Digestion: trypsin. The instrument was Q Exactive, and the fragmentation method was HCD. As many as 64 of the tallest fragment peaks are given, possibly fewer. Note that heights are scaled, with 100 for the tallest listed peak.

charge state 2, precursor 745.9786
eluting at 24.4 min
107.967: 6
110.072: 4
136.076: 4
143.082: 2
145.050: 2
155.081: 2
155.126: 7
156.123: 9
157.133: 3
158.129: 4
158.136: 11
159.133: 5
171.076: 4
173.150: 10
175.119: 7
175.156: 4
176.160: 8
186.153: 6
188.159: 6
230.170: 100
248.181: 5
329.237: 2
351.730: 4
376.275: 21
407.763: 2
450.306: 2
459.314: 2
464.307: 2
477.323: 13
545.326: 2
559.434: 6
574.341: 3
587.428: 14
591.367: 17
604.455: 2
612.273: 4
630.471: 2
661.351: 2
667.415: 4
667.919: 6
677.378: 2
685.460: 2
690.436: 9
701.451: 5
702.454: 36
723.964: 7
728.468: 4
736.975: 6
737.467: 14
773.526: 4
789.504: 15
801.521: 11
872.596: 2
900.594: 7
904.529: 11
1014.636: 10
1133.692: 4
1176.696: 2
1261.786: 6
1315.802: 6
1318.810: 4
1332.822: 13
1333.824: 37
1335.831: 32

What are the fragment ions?
- 376.275: y1 +K[TMT6plex]
- 477.323: y2 +T
- 591.367: y3 +N
- 690.436: y4 +V
- 789.504: y5 +V
- 904.529: y6 +D
- 587.428: b1 +[TMT6plex]-K[TMT6plex]
- 702.454: b2 +D
- 801.521: b3 +V
- 900.594: b4 +V
- 1014.636: b5 +N
- 459.314: y2-H2O
- 574.341: y3-NH3
- 559.434: a1
- 773.526: a3
- 872.596: a4
- 736.975: p-H2O^2
- 737.467: p-NH3^2
- 230.170: whole tag

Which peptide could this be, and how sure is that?
1) [TMT6plex]-K[TMT6plex]DVVNTK[TMT6plex] (99%)

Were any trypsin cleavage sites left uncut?
Count: 1. Location: after K1.